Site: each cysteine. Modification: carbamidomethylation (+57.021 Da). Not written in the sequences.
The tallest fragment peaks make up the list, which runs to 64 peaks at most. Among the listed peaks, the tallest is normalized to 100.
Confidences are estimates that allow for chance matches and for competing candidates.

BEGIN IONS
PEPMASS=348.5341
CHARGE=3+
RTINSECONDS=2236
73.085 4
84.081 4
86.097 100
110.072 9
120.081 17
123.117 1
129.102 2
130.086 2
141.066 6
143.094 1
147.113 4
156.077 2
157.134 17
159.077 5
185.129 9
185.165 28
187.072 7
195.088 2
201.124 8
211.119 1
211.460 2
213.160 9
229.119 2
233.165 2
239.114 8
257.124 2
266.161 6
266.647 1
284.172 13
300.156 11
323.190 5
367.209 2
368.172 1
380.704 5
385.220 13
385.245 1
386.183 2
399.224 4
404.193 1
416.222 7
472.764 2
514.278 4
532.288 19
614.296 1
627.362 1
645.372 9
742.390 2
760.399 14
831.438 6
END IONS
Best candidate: VLADIFTHK, probability 0.99
PTMs: none
Molecular formula: C49H78N12O13
Calculated mass: 1042.5811 Da
Precursor error: -0.6 ppm
Cleavages seen: 8 of 8
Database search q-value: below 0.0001
Organism: Cupriavidus necator
Peak labels:
immonium K-NH3	84.081
immonium L/I	86.097
immonium H	110.072
immonium F	120.081
y(1)-H2O+	129.102
y(1)-NH3+	130.086
y(1)+	147.113
internal LA-CO	157.134
internal AD-CO	159.077
internal LA	185.129
a(2)+	185.165
internal AD	187.072
internal DI-CO	201.124
internal TH-CO	211.119
b(2)+	213.160
internal DI	229.119
internal TH	239.114
y(2)-H2O+	266.161
y(4)++	266.647
y(2)+	284.172
internal LAD	300.156
y(5)++	323.190
y(3)-H2O+	367.209
internal FTH-H2O	368.172
y(6)++	380.704
y(3)+	385.220
internal FTH	386.183
b(4)+	399.224
y(7)++	416.222
y(8)++	472.764
y(4)-H2O+	514.278
y(4)+	532.288
y(5)-H2O+	627.362
y(5)+	645.372
y(6)-H2O+	742.390
y(6)+	760.399
y(7)+	831.438

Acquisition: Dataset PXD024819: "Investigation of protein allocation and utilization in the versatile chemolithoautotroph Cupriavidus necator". Sample source (organism): Cupriavidus necator H16. The study asks how the chemolithoautotroph Cupriavidus necator H16 allocates its proteome across growth conditions. Cells were grown in chemostats limited by fructose, formate, succinate or ammonium, with the dilution (growth) rate raised stepwise from 0.05 to 0.25 per hour. Steady-state proteomes were quantified label-free and used to constrain a resource balance analysis model. Bead-beating lysis in urea/TEAB, DTT reduction, chloroacetamide alkylation, Lys-C and trypsin digestion, SPE cleanup; nanoLC C18 (50 cm) 90 min gradient on Q Exactive HF, data-dependent top-8 acquisition, label-free. Recorded for this sample: strain: H16 (DSM 428); genome: GCA_000009285.2; material: whole cells; setting: chemostat steady state; medium: minimal medium, ammonium limitation (fructose carbon source); dilution rate: 0.25 per hour. enzyme=trypsin. Mass spectrometer Q Exactive HF, fragmentation HCD.